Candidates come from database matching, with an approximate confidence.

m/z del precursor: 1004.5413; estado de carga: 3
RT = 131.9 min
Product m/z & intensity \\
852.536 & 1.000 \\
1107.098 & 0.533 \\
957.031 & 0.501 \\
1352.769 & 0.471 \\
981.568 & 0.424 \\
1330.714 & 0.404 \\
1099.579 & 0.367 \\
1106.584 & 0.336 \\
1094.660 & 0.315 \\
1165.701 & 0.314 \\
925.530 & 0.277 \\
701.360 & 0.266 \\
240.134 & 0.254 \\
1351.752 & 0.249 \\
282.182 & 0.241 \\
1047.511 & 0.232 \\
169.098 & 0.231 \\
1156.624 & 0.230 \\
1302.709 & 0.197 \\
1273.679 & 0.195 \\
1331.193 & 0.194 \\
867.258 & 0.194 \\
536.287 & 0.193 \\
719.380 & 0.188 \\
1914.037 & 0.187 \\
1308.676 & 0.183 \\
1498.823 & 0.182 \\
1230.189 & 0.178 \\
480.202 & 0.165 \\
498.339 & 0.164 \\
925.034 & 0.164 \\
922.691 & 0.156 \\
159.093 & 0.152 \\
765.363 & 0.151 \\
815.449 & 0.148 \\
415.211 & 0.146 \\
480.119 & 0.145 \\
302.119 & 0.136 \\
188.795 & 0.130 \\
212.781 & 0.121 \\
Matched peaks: 498.339 -> y(4), 852.536 -> y(7) +PEK, 981.568 -> y(8) +E, 1094.660 -> y(9) +L, 1165.701 -> y(10) +A, 1351.752 -> y(11) +W, 1498.823 -> y(12) +F, 957.031 -> y(16)^2, 1106.584 -> y(19)^2 +GLE, 169.098 -> b(2) +AP, 240.134 -> b(3) +A, 701.360 -> b(8), 1099.579 -> b(12), 536.287 -> b(7)-H2O, 282.182 -> internal PAL, 302.119 -> internal PM(ox)G, 159.093 -> imm. W
Top hit: APALGGSFVGLEPM(ox)GLFWALEPEKPLLR
Certainty: fairly high
Competing matches: nothing close
PTMs: oxidation on M14
Elemental formula: C142H219N33O37S
Precursor error: +1.0 ppm
Intensity explained: 52%
Backbone bonds with an ion: 12 of 27
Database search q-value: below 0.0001
Measured neutral mass: 3010.602 Da

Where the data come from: Source organism: Sus scrofa. Digestion: trypsin. Analysis was carried out on Orbitrap Fusion.